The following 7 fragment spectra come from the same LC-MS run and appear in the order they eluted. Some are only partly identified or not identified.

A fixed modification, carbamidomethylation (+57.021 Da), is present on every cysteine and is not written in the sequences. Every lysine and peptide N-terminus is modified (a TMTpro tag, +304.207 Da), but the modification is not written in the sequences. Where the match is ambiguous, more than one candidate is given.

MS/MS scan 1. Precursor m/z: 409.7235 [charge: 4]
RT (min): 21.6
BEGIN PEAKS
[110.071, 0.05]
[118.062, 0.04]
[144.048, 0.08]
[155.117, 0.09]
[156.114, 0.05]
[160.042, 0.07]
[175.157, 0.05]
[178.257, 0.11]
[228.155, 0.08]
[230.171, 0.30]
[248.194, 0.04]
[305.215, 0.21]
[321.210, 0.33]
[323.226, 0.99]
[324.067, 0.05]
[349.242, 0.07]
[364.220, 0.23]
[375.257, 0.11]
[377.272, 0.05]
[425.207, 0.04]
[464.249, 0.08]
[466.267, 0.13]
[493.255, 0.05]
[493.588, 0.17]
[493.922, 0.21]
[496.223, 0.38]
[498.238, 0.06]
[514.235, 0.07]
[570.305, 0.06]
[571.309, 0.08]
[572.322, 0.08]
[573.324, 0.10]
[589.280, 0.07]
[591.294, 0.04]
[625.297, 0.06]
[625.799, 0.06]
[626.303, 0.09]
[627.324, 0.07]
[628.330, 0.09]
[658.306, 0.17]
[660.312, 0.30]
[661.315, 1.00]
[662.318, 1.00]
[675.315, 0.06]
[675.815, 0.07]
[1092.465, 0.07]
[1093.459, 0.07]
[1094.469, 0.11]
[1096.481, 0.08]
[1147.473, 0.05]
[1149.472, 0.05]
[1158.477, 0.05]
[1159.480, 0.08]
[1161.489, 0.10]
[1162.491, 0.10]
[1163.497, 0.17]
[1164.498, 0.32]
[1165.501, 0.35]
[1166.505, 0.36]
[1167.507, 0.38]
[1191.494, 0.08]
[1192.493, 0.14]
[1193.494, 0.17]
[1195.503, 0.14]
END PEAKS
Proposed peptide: no peptide assigned
Observed mass: 1634.865 Da

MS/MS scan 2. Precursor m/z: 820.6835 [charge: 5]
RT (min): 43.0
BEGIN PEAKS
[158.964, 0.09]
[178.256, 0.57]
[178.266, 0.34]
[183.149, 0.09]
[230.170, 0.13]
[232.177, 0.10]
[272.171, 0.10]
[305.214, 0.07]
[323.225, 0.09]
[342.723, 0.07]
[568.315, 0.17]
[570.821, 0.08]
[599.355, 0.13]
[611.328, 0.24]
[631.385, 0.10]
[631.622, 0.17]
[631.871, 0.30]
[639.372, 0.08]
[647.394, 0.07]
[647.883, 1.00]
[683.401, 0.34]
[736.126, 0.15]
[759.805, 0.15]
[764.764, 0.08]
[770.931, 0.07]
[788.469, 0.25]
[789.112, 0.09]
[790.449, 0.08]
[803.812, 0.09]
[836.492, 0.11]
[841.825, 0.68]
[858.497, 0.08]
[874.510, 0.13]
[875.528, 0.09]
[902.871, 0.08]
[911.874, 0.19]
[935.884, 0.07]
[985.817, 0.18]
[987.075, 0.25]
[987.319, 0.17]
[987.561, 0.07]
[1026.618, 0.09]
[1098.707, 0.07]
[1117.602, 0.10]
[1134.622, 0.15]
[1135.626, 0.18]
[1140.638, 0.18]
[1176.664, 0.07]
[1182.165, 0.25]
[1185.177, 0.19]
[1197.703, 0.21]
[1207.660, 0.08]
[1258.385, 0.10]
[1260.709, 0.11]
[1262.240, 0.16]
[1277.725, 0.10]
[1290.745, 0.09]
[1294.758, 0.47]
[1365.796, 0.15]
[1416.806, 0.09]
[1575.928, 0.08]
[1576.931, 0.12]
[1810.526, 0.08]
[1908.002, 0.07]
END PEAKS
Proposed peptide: unidentified
Observed mass: 4098.381 Da
Part of the spectrum fits: GTGKPSRPSKPTVAMDPIAPPGKPQNPR [z=5] - 272.171 is y(2) | 611.328 is y(5) | 1197.703 is y(8) | 1294.758 is y(9) | 1365.796 is y(10) | 1575.928 is y(12)

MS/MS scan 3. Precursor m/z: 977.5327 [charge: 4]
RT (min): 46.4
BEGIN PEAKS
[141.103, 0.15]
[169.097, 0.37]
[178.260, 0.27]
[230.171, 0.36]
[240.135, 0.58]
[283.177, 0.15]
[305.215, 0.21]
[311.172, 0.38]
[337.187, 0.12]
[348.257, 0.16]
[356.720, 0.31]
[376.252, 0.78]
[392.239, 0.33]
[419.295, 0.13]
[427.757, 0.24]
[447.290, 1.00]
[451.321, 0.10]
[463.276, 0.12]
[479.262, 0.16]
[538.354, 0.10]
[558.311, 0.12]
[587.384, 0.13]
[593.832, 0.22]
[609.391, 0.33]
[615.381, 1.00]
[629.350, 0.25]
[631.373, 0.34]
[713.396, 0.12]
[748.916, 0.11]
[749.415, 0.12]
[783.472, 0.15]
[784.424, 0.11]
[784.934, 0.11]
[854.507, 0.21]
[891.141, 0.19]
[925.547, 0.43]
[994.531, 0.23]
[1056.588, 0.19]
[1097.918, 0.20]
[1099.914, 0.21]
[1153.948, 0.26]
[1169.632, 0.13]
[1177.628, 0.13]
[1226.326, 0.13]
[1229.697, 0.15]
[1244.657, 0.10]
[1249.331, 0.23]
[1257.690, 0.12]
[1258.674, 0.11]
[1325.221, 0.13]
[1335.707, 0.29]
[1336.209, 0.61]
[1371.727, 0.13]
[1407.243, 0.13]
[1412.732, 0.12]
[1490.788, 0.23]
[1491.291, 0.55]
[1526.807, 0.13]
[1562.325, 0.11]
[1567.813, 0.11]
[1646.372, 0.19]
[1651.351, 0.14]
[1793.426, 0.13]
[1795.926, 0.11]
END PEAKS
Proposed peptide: no confident match
Observed mass: 3906.102 Da

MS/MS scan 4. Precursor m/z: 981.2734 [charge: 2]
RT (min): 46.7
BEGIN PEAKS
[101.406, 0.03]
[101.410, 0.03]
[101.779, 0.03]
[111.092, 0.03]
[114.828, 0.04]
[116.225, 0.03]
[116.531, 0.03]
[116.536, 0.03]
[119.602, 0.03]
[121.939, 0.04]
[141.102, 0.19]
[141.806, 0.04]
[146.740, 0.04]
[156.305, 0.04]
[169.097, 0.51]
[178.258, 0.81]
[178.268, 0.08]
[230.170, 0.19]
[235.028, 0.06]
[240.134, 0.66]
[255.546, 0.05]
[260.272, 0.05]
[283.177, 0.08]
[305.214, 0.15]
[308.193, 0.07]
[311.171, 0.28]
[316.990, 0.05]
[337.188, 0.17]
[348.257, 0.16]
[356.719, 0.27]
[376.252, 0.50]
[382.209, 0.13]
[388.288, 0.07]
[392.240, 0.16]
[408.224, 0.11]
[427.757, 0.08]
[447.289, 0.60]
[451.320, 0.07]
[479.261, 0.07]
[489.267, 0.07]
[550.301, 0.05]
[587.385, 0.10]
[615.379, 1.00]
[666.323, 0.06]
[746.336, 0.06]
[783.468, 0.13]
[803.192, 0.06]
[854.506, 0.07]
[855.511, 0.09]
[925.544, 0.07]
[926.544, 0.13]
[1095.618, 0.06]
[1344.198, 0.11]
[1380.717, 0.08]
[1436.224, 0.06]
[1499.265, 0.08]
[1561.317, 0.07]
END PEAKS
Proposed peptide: none found
Observed mass: 1960.532 Da

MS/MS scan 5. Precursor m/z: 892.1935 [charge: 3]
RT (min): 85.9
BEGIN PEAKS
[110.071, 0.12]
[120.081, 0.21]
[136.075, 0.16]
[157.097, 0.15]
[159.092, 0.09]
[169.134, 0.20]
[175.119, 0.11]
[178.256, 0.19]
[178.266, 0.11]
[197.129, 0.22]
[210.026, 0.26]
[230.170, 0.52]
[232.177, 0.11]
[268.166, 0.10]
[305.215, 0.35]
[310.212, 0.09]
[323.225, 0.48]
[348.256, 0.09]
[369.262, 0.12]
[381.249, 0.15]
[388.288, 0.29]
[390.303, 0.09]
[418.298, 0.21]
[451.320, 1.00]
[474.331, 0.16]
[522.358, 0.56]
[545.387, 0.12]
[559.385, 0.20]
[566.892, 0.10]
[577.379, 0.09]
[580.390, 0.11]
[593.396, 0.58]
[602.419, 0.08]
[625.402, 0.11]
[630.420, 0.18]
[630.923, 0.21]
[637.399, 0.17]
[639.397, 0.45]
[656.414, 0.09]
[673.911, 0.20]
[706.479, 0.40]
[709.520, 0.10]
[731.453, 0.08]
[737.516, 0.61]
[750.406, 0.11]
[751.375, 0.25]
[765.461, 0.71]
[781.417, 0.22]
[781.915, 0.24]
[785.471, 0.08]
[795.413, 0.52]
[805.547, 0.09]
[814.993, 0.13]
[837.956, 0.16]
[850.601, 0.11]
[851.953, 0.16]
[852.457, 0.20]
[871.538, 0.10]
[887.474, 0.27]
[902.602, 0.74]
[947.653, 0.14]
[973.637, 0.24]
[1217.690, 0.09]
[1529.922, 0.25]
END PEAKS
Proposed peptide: LKPLAQIGSTSDAFWK (prob. 35%); else none of these (prob. 65%)
Observed mass: 2673.559 Da
Peak identities: 451.320 is y(1) | 637.399 is y(2) | 418.298 is b(1) | 850.601 is b(2) | 947.653 is b(3) | 474.331 is b(3)²⁺ | 630.420 is b(6)²⁺ | 522.358 is b(4)-NH3²⁺ | 390.303 is a(1) | 120.081 is Imm-F | 159.092 is Imm-W | 305.215 is intact tag | 630.923 is b(6)²⁺ iso1

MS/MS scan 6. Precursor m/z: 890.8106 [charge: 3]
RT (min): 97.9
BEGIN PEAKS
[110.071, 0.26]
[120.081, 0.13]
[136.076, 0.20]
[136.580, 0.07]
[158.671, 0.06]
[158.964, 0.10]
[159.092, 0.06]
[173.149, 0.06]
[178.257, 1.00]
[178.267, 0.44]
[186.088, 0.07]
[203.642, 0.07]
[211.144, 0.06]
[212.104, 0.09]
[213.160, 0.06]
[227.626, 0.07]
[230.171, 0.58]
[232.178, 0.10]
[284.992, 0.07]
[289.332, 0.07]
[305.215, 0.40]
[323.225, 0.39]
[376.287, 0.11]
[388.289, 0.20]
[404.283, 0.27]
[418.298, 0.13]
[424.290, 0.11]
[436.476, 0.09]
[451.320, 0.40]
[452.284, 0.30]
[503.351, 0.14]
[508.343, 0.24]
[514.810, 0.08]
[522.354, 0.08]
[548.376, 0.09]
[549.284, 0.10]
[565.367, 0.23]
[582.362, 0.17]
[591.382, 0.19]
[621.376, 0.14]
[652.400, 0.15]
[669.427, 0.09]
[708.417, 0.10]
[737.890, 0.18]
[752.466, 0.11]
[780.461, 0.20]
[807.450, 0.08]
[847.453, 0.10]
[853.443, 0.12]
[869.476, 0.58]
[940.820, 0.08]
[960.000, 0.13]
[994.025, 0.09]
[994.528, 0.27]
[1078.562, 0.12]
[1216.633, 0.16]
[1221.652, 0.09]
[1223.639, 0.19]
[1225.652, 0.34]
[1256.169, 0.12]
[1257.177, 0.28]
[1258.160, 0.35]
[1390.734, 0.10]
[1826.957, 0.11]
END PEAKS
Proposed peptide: no confident match
Observed mass: 2669.410 Da

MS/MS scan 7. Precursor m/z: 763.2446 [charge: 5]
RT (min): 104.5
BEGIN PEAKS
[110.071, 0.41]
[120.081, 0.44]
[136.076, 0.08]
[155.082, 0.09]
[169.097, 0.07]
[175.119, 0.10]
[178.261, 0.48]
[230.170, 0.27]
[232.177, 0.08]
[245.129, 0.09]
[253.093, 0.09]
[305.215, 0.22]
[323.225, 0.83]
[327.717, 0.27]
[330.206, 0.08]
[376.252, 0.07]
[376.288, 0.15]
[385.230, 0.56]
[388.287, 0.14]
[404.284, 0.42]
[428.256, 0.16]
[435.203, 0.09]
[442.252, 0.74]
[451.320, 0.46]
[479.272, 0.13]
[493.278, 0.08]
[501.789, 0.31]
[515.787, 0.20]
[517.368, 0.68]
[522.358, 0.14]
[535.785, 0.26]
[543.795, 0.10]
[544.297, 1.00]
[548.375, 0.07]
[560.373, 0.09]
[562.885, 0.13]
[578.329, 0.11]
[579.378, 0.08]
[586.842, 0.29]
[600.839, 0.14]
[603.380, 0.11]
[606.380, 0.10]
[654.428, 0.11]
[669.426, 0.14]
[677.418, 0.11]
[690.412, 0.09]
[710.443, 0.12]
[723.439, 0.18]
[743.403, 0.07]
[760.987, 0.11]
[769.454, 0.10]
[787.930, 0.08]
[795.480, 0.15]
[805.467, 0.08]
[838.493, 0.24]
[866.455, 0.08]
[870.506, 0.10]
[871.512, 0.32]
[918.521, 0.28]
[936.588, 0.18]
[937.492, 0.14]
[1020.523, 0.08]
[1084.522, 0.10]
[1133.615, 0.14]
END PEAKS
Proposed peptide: no peptide assigned
Observed mass: 3811.187 Da

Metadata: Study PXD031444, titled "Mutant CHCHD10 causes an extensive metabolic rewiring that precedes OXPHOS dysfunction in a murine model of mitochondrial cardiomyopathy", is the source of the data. The sample is from Mus musculus. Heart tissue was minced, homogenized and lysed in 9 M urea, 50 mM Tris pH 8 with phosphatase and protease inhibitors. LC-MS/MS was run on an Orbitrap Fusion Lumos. The proteins had been digested by trypsin. Fragmentation: HCD; instrument: Orbitrap Fusion Lumos.